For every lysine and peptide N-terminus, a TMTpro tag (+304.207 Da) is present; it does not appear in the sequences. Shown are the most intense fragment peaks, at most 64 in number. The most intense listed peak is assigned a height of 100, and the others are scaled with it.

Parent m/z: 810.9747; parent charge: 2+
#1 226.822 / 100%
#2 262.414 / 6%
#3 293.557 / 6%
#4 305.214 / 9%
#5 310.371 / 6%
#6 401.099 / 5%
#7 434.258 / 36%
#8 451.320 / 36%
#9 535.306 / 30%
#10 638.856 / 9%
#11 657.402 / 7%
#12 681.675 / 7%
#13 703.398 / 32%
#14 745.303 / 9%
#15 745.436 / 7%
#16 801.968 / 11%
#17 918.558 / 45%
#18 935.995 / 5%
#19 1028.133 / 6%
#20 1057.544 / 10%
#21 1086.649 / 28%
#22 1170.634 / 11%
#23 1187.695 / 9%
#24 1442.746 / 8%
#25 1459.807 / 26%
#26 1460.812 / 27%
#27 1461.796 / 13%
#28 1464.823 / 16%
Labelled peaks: y5 918.56, b1 434.26, y1 451.32, b4 703.40, b2 535.31, y7 1086.65, parent-H2O++ 801.97, b8 1170.63, b7 1057.54, intact tag 305.21, y8 1187.70
Likeliest peptide: ETPAPQEIK (confident)
Elemental formula: C60[13C]14H123N13[15N]4O22; Calculated mass: 1619.9380 Da; Precursor error: -1.9 ppm; Explained intensity: 49%; Organism: Bdellovibrio bacteriovorus; Order taken from the database: P3-A4, P5-E7

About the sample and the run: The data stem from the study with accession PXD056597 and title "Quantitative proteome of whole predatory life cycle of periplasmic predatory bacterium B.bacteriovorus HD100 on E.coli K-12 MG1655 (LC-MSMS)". Organism of origin: Bdellovibrio bacteriovorus HD100. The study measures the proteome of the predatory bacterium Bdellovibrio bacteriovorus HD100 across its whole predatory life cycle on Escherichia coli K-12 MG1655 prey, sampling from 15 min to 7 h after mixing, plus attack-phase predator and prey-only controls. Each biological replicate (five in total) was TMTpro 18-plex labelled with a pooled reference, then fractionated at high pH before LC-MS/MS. Experimental condition: strain: HD100 and K-12 MG1655; material: cell pellet; genotype: wild type; medium: Ca/HEPES buffer. Digestion was done with trypsin. Spectrometer: Orbitrap Fusion Lumos.